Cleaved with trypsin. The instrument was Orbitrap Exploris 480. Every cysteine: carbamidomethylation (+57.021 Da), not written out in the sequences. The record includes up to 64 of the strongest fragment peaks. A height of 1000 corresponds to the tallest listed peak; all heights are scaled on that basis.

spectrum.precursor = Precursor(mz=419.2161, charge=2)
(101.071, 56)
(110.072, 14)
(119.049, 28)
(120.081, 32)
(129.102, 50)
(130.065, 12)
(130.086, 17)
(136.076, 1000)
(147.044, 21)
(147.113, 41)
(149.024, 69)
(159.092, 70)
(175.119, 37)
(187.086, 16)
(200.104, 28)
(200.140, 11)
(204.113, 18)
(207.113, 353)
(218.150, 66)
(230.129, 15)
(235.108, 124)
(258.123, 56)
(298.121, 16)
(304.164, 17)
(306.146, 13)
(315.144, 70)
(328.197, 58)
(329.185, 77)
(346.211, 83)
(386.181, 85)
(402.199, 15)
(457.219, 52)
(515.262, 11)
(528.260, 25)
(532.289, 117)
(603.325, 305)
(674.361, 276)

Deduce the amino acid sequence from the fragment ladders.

In neutral form, the 2+ precursor at m/z 419.2161 has a mass of 836.418 Da.

y series, C-terminal residue first, counted from water plus a proton (19.018):
y1 147.113: +128.095 = K
y2 218.150: +71.037 = A
y3 346.211: +128.061 = Q
y4 532.289: +186.078 = W
y5 603.325: +71.036 = A
y6 674.361: +71.036 = A
Between the last y ion and the whole peptide (MH+): 163.06 = Y

From a start of one proton (1.007), the b ions read from the N-terminal end:
b2 235.108: +234.101 = tentatively A + Y, or F + S, or H + P, order unknown
b3 306.146: +71.038 = A

The peptide that matches is YAAWQAK, with a calculated mass of 836.418 Da.

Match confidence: very high, 99%
Fragment annotation:
101.071  Q immonium
129.102  y1-H2O
130.086  y1-NH3
136.076  Y immonium
147.113  y1
159.092  W immonium
200.104  QA internal
200.140  y2-H2O
207.113  a2
218.150  y2
230.129  AW-CO internal
235.108  b2
258.123  AW internal
306.146  b3
315.144  WQ internal
328.197  y3-H2O
329.185  y3-NH3
346.211  y3
386.181  AWQ internal
457.219  AAWQ internal
515.262  y4-NH3
532.289  y4
603.325  y5
674.361  y6